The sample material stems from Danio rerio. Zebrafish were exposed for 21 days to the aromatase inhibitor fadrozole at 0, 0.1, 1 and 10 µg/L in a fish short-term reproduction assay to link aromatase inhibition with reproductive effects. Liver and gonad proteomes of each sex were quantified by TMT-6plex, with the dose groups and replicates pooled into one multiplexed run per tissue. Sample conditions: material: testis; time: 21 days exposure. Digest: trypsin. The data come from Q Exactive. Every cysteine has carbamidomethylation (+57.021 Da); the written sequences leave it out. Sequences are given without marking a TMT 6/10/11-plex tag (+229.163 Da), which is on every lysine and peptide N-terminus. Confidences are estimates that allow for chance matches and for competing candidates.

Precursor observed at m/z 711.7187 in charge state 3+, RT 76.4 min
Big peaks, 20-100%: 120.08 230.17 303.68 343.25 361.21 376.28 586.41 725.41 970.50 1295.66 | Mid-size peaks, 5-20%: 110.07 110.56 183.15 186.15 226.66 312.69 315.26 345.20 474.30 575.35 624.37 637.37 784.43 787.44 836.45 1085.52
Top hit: IHGSTIPIDGEFFTLTR, 99%
Modified residues: only the fixed ones; Cleavages seen: 8 of 16; Taxon: Danio rerio; Measured neutral mass: 2132.134 Da; Stretches of unproven order: H2-S4, P7-I8, G10-E11, F13-R17
Fragment assignments:
230.17	intact tag
343.25	b1
725.41	b5
303.68	b4-H2O^2
970.50	y8
120.08	F immonium
1295.66	y11
1085.52	y9
110.07	H immonium
784.43	y6
315.26	a1
637.37	y5
624.37	b4
312.69	b4^2